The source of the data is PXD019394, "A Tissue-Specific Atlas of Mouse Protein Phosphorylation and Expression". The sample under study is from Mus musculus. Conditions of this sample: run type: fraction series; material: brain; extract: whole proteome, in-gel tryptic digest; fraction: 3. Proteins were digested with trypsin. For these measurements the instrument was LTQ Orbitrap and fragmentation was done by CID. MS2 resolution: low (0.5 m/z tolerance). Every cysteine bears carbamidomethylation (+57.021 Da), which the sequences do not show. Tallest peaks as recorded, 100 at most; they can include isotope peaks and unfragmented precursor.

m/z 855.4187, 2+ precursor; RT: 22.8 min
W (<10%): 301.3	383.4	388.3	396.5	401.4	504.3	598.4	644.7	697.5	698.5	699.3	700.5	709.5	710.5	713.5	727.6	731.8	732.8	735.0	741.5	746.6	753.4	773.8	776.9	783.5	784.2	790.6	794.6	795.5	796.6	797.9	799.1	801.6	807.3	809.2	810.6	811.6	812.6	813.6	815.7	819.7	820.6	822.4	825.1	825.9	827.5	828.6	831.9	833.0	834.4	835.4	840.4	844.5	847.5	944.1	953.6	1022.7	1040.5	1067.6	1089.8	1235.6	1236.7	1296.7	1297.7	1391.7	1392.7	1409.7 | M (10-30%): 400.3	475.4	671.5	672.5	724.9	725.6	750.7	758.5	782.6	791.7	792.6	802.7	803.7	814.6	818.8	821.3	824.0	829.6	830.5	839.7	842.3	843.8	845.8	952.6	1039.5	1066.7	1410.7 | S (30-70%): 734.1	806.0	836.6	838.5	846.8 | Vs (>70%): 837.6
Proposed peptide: KDAVTEGNHSPVSSPGK
P(correct): 90%
PTMs: none
Intensity explained: 25%
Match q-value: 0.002
Precursor neutral mass: 1708.823 Da
Stretches of unproven order: G7-H9, P11-V12, P15-K17
Peak identities:
* 301.3 = y3
* 388.3 = y4
* 475.4 = y5
* 598.4 = y12++
* 671.5 = y7
* 698.5 = y14++
* 734.1 = y15++
* 741.5 = y8-NH3
* 758.5 = y8
* 782.6 = b16++ or y16-H2O++
* 791.7 = y16++
* 846.8 = parent-H2O++
* 952.6 = b9
* 953.6 = b9 isotope
* 1039.5 = b10
* 1066.7 = y11
* 1067.6 = y11 isotope
* 1235.6 = b12
* 1236.7 = b12 isotope
* 1296.7 = y13
* 1297.7 = y13 isotope
* 1391.7 = b14-H2O
* 1392.7 = b14-NH3
* 1409.7 = b14
* 1410.7 = b14 isotope